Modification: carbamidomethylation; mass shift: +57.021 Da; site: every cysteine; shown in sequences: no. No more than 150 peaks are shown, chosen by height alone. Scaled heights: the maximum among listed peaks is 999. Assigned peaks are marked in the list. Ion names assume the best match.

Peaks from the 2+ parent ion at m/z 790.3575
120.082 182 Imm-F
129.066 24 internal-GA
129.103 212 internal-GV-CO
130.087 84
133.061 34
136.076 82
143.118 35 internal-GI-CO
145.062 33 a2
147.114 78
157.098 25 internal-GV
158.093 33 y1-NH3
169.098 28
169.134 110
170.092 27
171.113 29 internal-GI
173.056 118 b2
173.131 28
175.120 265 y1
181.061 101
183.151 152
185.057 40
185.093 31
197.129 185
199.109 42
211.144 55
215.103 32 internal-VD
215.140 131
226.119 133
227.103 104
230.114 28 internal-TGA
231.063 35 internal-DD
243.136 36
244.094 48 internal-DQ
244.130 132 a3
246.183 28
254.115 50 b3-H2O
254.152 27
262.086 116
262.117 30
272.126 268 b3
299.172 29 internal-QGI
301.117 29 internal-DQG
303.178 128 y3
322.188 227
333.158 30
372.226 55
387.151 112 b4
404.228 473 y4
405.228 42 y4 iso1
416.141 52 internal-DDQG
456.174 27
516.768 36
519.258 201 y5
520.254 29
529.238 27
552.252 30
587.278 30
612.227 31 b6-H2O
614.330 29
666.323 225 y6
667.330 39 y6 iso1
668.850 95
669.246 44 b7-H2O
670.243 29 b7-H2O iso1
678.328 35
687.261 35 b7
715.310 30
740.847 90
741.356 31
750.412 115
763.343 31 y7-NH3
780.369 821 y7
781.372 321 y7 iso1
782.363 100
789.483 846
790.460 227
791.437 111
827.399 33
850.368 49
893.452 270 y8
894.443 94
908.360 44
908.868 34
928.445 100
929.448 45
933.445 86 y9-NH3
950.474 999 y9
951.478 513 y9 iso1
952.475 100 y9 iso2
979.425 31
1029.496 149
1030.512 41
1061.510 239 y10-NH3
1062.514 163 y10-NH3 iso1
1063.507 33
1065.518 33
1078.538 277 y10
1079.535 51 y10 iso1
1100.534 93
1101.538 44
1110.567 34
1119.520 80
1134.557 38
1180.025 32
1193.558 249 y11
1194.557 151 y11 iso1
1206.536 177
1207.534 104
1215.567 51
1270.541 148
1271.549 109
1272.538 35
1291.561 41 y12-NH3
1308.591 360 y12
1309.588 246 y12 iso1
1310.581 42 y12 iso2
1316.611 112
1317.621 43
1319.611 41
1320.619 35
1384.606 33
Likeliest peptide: N(+0.98)GVDDQGINFDTGAR [98%]
Formula: C64H98N20O27 | Monoisotopic mass: 1578.6910 Da | Error: +6.0 ppm | Protein match: Probable fructokinase-1 (At2g31390, Q9SID0) | Species: Arabidopsis thaliana | Measured neutral mass: 1578.700 Da

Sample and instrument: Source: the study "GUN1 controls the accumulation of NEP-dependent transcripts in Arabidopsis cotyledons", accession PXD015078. Sample from Arabidopsis thaliana. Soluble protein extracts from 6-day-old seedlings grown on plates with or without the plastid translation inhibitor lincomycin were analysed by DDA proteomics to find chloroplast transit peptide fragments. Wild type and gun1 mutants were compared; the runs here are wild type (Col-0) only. Recorded for this sample: strain: Col-0; genotype: wild type; material: seedlings (cotyledons); treatment: lincomycin; time: 6 days after sowing; extract: soluble protein fraction. Cleavage enzyme: trypsin. The mass spectrometer was Q Exactive.